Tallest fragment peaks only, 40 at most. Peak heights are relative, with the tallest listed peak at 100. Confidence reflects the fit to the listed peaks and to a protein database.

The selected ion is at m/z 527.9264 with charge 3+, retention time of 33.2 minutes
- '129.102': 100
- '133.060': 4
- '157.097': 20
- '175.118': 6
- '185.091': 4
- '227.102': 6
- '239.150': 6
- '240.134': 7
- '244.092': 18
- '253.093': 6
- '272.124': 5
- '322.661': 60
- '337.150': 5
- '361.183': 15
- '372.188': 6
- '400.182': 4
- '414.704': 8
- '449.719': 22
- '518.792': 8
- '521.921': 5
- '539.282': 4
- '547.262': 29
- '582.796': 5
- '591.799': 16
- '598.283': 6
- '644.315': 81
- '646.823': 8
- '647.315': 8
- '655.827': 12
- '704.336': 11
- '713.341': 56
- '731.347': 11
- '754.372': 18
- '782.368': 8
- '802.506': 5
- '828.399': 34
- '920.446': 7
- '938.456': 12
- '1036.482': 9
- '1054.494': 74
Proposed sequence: GVDQKPEPSPWGER (99%)
Mods: none | Formula: C69H104N20O23 | Calculated mass: 1580.7583 Da | Precursor mass error: -0.6 ppm | Bonds covered: 10 of 13 | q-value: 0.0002 | Observed mass: 1580.757 Da
What each peak is:
- '129.102': 100 (a2)
- '133.060': 4 (?)
- '157.097': 20 (b2)
- '175.118': 6 (y1)
- '185.091': 4 (int. PS)
- '227.102': 6 (int. PE)
- '239.150': 6 (?)
- '240.134': 7 (?)
- '244.092': 18 (int. DQ)
- '253.093': 6 (?)
- '272.124': 5 (b3)
- '322.661': 60 (y5^2)
- '337.150': 5 (?)
- '361.183': 15 (y3)
- '372.188': 6 (a4)
- '400.182': 4 (b4)
- '414.704': 8 (y7^2)
- '449.719': 22 (?)
- '518.792': 8 (?)
- '521.921': 5 (prec-H2O^3)
- '539.282': 4 (?)
- '547.262': 29 (y4)
- '582.796': 5 (y10-H2O^2)
- '591.799': 16 (y10^2)
- '598.283': 6 (?)
- '644.315': 81 (y5)
- '646.823': 8 (y11-H2O^2)
- '647.315': 8 (y11-NH3^2)
- '655.827': 12 (y11^2)
- '704.336': 11 (b13^2)
- '713.341': 56 (y12^2)
- '731.347': 11 (y6)
- '754.372': 18 (b7)
- '782.368': 8 (?)
- '802.506': 5 (?)
- '828.399': 34 (y7)
- '920.446': 7 (b9-H2O)
- '938.456': 12 (b9)
- '1036.482': 9 (y9-H2O)
- '1054.494': 74 (y9)

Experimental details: The study covers Yarrowia lipolytica and Rhodotorula toruloides. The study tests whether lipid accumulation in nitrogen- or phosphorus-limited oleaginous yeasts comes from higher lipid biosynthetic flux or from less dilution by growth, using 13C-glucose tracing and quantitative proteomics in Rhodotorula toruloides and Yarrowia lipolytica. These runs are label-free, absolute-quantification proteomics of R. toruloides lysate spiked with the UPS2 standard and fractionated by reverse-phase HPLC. The sample: strain: IFO0880; material: cells; method: label-free data-dependent acquisition, Orbitrap Fusion Lumos. Digested with trypsin. Frag. method: HCD.